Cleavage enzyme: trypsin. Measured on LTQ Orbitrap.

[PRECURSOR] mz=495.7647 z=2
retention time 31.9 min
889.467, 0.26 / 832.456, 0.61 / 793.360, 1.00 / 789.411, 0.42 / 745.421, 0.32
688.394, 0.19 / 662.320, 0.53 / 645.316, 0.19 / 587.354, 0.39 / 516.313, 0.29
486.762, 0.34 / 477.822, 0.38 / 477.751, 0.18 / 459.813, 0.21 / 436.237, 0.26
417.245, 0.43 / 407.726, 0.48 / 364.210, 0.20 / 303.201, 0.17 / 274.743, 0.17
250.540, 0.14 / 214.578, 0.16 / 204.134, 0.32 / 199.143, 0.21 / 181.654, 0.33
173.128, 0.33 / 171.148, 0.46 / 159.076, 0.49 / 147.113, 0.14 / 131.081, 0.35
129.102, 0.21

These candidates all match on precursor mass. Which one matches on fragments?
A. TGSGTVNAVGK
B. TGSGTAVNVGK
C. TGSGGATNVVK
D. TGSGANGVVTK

B, sequence TGSGTAVNVGK. The b and y ions that match come to 9 for A, 11 for B, 6 for C and 6 for D.

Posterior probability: 99%
What each peak is:
129.102 y1-H2O
131.081 a2
147.113 y1
159.076 b2
204.134 y2
303.201 y3
364.210 y8-H2O^2
407.726 y9-H2O^2
417.245 y4
436.237 y10-H2O^2
486.762 precursor-H2O^2
516.313 y5
587.354 y6
688.394 y7
745.421 y8
832.456 y9
889.467 y10